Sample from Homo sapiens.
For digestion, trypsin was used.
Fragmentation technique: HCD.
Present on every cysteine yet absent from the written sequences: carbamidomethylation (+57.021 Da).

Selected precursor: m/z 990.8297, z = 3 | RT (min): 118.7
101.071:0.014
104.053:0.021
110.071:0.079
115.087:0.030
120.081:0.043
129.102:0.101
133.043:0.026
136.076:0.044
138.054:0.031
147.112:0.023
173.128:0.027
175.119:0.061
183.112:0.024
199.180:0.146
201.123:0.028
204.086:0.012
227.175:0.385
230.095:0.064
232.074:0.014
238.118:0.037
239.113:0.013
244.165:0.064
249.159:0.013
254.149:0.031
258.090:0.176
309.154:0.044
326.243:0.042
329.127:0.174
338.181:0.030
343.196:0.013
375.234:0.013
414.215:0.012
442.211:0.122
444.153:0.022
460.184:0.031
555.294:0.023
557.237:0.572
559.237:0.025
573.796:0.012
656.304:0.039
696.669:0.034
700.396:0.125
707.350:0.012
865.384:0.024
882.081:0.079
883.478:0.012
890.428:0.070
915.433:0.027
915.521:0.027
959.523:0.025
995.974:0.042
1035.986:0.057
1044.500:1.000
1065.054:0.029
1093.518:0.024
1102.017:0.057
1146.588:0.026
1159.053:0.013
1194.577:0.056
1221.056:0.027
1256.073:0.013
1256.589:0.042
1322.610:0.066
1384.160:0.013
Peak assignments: 175.119: y1 | 375.234: y3 | 700.396: y6 | 915.521: y8 | 1146.588: y10 | 573.796: y10 2+ | 890.428: y15 2+ | 995.974: y17 2+ | 1044.500: y18 2+ | 1102.017: y19 2+ | 1322.610: y23 2+ | 882.081: y23 3+ | 227.175: b2 | 326.243: b3 | 1035.986: y18-NH3 2+ | 199.180: a2 | 173.128: internal VT-CO | 183.112: internal VT-H2O | 201.123: internal VT | 230.095: internal PC-CO | 232.074: internal CA | 258.090: internal PC | 309.154: internal PPN | 329.127: internal PCA | 442.211: internal PCAL | 460.184: internal CALD | 557.237: internal PCALD | 133.043: imm C(cam) | 136.076: imm Y
Possible peptides:
- LLVPCALDPPNPNCYVCASKPEVTVR via the M+1 peak - 0.90
Modified residues: only the fixed ones
Theoretical neutral mass: 2968.4609 Da
Matched intensity: 77%
Bond coverage: 11 of 25
Organism: Homo sapiens
Observed mass: 2969.467 Da (M+1 peak)